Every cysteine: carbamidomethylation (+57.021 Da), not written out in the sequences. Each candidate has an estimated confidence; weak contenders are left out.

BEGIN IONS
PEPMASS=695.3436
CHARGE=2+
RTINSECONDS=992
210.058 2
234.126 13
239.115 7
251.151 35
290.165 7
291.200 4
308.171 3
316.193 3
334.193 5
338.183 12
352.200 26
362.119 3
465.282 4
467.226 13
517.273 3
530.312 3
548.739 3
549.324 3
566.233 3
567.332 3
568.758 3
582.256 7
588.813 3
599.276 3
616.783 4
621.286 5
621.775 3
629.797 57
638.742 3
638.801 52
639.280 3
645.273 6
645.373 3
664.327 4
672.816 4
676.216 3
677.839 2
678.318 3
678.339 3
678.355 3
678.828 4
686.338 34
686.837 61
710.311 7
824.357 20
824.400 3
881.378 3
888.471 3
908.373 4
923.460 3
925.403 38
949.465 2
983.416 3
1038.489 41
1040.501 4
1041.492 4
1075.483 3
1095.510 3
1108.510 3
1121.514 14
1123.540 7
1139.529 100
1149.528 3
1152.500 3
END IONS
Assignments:
338.183: y2 +YR
467.226: y3 +E
582.256: y4 +D
710.311: y5 +Q
824.357: y6 +N
925.403: y7 +T
1038.489: y8 +L
1139.529: y9 +T
638.801: y10++ +H
251.151: b2 +IH
352.200: b3 +T
465.282: b4 +L
923.460: b8
908.373: y7-NH3
1121.514: y9-H2O
629.797: y10-H2O++
599.276: b10-H2O++
686.338: precursor-H2O++
686.837: precursor-NH3++
239.115: int HT
Suggested sequence: IHTLTNQDEYR [99%]
PTMs: none
Molecular formula: C59H92N18O21
Theoretical neutral mass: 1388.6684 Da
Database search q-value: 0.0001
Neutral mass: 1388.673 Da
Order not shown by the fragments: Y10-R11

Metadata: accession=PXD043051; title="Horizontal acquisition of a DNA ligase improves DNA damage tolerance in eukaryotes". Organism: Adineta vaga. Sample conditions: material: whole animal soluble protein extract. The peptides result from digestion with trypsin. Instrument = timsTOF Pro.